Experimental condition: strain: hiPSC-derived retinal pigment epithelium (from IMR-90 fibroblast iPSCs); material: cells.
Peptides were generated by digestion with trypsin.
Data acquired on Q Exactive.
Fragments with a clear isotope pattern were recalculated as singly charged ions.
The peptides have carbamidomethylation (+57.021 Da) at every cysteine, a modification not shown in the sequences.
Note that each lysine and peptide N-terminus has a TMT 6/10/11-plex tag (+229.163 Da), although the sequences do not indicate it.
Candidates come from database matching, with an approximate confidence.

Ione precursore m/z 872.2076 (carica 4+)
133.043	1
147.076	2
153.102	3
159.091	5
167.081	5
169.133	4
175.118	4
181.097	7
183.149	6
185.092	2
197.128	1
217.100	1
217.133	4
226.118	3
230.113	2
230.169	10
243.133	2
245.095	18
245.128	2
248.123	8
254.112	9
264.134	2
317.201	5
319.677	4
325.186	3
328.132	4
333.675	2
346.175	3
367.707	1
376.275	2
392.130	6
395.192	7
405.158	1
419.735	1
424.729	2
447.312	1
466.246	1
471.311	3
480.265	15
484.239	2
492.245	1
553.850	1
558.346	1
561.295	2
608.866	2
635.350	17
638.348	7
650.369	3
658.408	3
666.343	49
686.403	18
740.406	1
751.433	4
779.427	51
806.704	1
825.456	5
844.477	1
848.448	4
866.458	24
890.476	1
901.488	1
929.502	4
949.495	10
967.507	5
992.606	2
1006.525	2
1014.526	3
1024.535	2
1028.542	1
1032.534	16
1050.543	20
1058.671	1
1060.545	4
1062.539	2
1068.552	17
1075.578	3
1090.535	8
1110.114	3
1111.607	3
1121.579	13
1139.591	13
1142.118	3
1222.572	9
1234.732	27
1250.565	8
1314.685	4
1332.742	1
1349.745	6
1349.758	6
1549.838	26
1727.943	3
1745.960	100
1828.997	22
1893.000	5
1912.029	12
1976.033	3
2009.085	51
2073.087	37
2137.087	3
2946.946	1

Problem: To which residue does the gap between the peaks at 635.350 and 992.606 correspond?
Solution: The step is 357.256; lysine (K) with a TMT 6/10/11-plex tag has residue mass 357.258 and matches it.

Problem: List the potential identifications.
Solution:
* SYWLSTTAPLPM[+15.9949]M[+15.9949]PVAEDEIKPYISR 99%

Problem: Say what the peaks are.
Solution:
ion	m/z
y13	1745.960
b4	779.427
b3	666.343
y16-64	2073.087
y8	1234.732
y11	1549.838
b5	866.458
y14-64	1828.997
b7-18	1050.543
int(PM[+15.9949])	245.095
y5	635.350
b7	1068.552
b2	480.265
b8	1139.591
b8-18	1121.579
b6-18	949.495
cleaved tag	230.169
a3	638.348
y9	1349.758
int(PM[+15.9949]M[+15.9949])	392.130
b6	967.507
y14	1893.000
b1	317.201
W immonium	159.091
int(PV-28)	169.133
b5-18	848.448
y1	175.118
a4	751.433
y15-64	1976.033
y13-18	1727.943
int(EI)	243.133
y6	992.606
y8-18(2+)	608.866
int(PM[+15.9949]-28)	217.100
int(PV)	197.128
y9-17	1332.742